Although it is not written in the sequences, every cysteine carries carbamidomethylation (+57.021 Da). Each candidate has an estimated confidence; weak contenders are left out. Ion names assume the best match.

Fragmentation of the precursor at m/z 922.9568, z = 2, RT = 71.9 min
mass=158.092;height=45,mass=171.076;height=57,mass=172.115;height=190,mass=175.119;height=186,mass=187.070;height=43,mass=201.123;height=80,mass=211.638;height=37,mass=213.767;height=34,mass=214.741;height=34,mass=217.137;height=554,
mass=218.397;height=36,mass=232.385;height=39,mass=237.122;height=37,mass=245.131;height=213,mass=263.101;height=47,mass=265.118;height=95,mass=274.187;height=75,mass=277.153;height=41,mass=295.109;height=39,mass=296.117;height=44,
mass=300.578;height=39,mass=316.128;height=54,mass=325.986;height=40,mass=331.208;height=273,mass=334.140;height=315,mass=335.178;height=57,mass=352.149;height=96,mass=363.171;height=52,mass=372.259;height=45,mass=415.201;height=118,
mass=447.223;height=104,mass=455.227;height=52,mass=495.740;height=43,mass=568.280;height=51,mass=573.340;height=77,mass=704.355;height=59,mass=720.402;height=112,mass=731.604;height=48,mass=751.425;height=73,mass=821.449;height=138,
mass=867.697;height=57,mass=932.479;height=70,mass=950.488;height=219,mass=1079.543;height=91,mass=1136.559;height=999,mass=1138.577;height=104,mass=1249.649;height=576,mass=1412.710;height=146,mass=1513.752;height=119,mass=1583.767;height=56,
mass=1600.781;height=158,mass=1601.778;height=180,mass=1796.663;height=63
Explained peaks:
175.119,y1
274.187,y2
331.208,y3
573.340,y5
720.402,y6
821.449,y7
950.488,y8
1079.543,y9
1136.559,y10
1249.649,y11
1412.710,y12
1513.752,y13
1600.781,y14
245.131,b2
158.092,y1-NH3
932.479,y8-H2O
1583.767,y14-NH3
415.201,b4-H2O
217.137,a2
187.070,internal GE
201.123,internal IS
237.122,internal TY-CO
265.118,internal TY
277.153,internal YL
334.140,internal STY-H2O
352.149,internal STY
447.223,internal FLEG
1601.778,y14 iso1
Rank 1: MISTYLGEETFLEGVR, confident, 99%
Modified residues: none | Formula: C82H129N19O27S | Calculated monoisotopic mass: 1843.9026 Da | Explained intensity: 79% | Bonds covered: 13 of 15 | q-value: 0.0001 | Source protein: Aminopeptidase (MMYC01_204192, A0A175W353) | Protein positions: 419-434 | Neutral mass: 1843.899 Da

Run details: Organism of origin: Madurella mycetomatis. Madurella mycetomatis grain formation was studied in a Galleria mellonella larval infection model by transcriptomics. Sample conditions: strain: MM55; material: mycelia; treatment: iron limitation; time: 7 days; medium: iron-deplete yeast nitrogen base with glucose and glutamine, pH 6.5; extract: SDS lysate, FASP tryptic digest. Digestion was done with trypsin. Acquisition details: instrument Q Exactive, fragmentation HCD.